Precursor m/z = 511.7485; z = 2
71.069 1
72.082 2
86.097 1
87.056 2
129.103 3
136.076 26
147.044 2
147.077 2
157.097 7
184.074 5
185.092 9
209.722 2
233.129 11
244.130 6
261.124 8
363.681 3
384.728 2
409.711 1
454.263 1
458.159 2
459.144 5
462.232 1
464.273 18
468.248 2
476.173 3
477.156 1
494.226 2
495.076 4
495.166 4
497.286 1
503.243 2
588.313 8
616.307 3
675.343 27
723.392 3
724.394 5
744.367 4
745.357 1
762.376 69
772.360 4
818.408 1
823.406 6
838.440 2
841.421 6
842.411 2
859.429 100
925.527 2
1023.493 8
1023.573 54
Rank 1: YPSSSRTPQ [99%]
Mods: none
Formula: C43H67N13O16
Precursor error: -0.4 ppm
Explained intensity: 64%
Protein match: Serine/arginine repetitive matrix protein 2 (SRRM2, Q9UQ35)
Position in protein: 2323-2331
Observed mass: 1021.482 Da
Stretches of unproven order: S5-T7
Ions assigned:
- immonium Y, 136.076
- y1, 147.077
- internal-PS-CO, 157.097
- internal-PS, 185.092
- a2, 233.129
- y2, 244.130
- b2, 261.124
- y5, 588.313
- internal-PSSSRT, 616.307
- y6, 675.343
- y7-H2O, 744.367
- y7, 762.376
- y8-H2O, 841.421
- y8, 859.429

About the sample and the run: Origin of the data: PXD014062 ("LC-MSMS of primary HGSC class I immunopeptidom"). The sample originates from Homo sapiens. Experimental condition: material: ovarian tumor tissue; clinical group: high-grade serous ovarian carcinoma; extract: MHC class I immunoprecipitated peptides (W6/32). Was there a digestion step? No, the peptides were measured without protease treatment. Spectra from Q Exactive HF.